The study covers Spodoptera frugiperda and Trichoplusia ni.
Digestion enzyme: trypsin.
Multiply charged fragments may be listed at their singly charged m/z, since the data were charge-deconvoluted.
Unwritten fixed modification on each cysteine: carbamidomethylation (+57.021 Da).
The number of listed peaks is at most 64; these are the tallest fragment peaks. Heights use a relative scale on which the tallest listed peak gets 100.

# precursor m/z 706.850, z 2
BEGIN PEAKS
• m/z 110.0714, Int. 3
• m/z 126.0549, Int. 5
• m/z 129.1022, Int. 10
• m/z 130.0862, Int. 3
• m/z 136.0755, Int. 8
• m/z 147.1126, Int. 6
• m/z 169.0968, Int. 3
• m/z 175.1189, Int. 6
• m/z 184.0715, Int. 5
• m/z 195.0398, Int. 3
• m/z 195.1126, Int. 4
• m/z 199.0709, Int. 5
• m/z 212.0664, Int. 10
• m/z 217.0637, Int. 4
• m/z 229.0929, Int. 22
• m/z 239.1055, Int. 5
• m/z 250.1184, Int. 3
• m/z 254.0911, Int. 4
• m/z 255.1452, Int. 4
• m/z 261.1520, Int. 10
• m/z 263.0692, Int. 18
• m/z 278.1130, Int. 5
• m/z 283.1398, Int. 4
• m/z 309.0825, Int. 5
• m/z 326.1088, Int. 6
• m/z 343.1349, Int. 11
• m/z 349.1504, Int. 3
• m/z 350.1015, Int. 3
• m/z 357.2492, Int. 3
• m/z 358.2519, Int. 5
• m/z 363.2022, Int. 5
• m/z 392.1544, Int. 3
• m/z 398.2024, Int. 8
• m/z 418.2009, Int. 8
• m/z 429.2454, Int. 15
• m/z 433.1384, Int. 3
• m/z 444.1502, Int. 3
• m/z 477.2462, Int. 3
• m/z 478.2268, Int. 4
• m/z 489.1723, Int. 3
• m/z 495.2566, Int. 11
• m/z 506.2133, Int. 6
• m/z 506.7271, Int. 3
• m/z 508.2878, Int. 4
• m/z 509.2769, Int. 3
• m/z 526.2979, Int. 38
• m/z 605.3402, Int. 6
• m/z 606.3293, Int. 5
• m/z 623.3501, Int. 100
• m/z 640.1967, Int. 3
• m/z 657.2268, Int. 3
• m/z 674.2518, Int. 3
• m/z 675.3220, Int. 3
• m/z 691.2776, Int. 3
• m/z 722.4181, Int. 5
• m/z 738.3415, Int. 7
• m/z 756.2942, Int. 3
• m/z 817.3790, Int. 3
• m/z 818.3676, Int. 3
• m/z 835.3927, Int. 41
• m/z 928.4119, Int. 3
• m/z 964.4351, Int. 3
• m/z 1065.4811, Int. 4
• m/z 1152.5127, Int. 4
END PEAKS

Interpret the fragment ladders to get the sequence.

The precursor ion (m/z 706.850, charge 2+) has a neutral mass of 1411.685 Da.

Reading the y ions from the C-terminus, with water plus a proton (19.018) as the start:
y1 147.1126: +128.0948 = K
y2 261.1520: +114.0394 = N
y4 429.2454: +168.0934 = perhaps A + P (order unknown)
y5 526.2979: +97.0525 = P
y6 623.3501: +97.0522 = P
y7 722.4181: +99.0680 = V
MH+ minus the last y ion: 690.27 = an open gap

b series from the N-terminal end, starting value H+ (1.007):
b2 229.0929: +228.0856 = perhaps M + P, or N + N (order unknown)
b3 343.1349: +114.0420 = N
b? 691.2776: +348.1427 = an open gap

The steps fix <228.0856>N<348.1427>VPP<168.0934>NK, where a mass stands for residues that they leave open.

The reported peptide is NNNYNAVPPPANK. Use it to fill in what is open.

The gap of 228.0856 is NN, calculated 228.086.
The gap of 348.1427 is YNA, calculated 348.143.
The gap of 168.0934 is PA, calculated 168.090.
Its calculated mass is 1411.684 Da, and the precursor gives 1411.685.

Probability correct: 99%
Fragment ions: 147.1126 = y1, 261.1520 = y2, 429.2454 = y4, 526.2979 = y5, 623.3501 = y6, 722.4181 = y7, 229.0929 = b2, 343.1349 = b3, 691.2776 = b6, 129.1022 = y1-H2O, 130.0862 = y1-NH3, 606.3293 = y6-NH3, 212.0664 = b2-NH3, 326.1088 = b3-NH3, 489.1723 = b4-NH3, 674.2518 = b6-NH3, 169.0968 = internal PA, 195.1126 = internal PP, 250.1184 = internal NY-CO, 278.1130 = internal NY, 283.1398 = internal PAN, 349.1504 = internal YNA, 363.2022 = internal PPPA, 392.1544 = internal NNY, 477.2462 = internal PPPAN, 136.0755 = imm(Y)